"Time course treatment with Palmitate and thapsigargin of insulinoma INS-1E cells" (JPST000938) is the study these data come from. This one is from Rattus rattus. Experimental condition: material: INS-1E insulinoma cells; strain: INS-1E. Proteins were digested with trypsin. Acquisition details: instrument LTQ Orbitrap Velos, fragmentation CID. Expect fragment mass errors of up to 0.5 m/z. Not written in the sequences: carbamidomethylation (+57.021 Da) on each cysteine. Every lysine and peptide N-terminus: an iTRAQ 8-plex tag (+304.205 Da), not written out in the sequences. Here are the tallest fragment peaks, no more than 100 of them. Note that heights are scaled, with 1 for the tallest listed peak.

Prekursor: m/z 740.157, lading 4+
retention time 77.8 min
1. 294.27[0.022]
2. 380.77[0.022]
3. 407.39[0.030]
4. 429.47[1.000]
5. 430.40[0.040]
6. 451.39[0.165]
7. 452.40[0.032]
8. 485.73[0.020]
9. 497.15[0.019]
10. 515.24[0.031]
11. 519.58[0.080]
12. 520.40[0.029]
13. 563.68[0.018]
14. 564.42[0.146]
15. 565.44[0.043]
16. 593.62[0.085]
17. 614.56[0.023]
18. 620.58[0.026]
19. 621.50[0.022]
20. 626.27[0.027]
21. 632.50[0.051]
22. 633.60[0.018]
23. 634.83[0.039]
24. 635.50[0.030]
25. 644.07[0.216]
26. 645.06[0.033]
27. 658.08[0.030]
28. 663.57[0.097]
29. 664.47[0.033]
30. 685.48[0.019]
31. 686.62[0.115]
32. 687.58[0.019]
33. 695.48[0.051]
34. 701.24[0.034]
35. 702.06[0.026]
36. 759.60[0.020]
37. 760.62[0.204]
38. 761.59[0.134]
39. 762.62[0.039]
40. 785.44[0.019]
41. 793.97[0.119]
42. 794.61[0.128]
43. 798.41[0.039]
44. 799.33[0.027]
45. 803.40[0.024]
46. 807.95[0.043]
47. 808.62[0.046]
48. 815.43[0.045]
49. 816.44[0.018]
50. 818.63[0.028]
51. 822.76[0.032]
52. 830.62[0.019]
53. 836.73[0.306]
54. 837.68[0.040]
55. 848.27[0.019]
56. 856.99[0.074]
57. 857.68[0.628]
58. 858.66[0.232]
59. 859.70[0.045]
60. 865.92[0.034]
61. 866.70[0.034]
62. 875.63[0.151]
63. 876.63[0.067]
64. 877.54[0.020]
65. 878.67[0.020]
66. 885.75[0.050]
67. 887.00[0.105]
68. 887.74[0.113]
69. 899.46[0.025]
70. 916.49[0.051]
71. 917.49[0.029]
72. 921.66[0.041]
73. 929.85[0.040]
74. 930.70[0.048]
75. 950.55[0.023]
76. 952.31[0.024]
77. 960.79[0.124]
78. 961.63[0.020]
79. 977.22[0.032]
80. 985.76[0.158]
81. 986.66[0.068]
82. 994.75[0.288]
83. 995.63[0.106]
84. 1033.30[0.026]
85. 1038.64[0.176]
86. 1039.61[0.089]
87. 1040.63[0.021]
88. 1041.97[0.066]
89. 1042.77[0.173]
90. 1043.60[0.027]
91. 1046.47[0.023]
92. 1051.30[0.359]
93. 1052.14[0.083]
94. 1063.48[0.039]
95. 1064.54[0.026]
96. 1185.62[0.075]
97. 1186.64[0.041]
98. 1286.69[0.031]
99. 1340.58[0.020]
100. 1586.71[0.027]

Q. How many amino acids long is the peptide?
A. It has 23 residues.

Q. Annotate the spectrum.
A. 451.39: y1; 564.42: y2; 663.57: y3; 760.62: y4; 857.68: y5; 429.47: y5^2; 686.62: y11^2; 807.95: y13^2; 836.73: y14^2; 887.00: y15^2; 960.79: y16^2; 519.58: b2; 632.50: b3; 818.63: b5; 875.63: b6; 1038.64: b7; 593.62: b8^2; 1286.69: b9; 644.07: b9^2; 793.97: b12^2; 994.75: b17^2; 1051.30: b18^2; 985.76: b17-H2O^2; 452.40: y1 13C; 520.40: b2 13C; 565.44: y2 13C; 633.60: b3 13C; 664.47: y3 13C; 858.66: y5 13C; 876.63: b6 13C; 1039.61: b7 13C

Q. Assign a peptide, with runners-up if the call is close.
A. TLLEGGYFTGNEGSGAELPPVLK [very strong, 99%]

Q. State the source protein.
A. DNA mismatch repair protein (Msh6, D4A0U9, Rattus norvegicus), residues 718 to 740.